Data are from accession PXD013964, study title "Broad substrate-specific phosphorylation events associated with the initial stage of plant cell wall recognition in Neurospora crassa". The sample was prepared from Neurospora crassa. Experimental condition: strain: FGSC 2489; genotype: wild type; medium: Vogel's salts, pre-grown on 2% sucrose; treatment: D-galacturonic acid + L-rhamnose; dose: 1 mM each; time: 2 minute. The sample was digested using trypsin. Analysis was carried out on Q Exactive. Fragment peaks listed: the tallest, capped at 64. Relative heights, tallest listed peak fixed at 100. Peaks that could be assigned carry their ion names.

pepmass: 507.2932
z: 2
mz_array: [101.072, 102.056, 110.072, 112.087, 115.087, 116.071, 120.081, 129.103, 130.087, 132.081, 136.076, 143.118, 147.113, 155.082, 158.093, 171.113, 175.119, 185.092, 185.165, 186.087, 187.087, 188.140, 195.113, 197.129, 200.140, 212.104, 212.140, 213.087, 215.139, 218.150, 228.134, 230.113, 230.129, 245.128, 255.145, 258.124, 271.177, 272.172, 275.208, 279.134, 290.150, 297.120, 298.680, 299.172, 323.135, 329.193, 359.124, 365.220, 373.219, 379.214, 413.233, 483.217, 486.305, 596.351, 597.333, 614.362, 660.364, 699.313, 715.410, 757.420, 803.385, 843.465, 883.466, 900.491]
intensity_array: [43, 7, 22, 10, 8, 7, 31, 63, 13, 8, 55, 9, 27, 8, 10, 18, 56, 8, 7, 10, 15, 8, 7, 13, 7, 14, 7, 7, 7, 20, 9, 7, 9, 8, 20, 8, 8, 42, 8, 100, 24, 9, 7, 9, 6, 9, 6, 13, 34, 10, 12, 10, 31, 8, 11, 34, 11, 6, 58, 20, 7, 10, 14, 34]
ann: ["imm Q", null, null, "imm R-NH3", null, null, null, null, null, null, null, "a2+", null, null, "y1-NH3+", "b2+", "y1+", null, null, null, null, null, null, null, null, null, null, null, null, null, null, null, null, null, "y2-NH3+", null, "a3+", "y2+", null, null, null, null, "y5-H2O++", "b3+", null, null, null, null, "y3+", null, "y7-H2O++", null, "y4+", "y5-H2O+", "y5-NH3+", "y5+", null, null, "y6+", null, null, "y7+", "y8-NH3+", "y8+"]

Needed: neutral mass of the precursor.
The value is 1012.572 Da, the product of (m/z − 1.00728) and 2.

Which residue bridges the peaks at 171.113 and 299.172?
The gap equals 128.059 and corresponds to glutamine (Q), which has a residue mass of 128.059.

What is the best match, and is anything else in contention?
LGQTQLTPR
ID confidence: 0.99

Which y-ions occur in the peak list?
y1, y2, y3, y4, y5, y6, y7 and y8.

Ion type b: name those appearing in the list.
b2 and b3.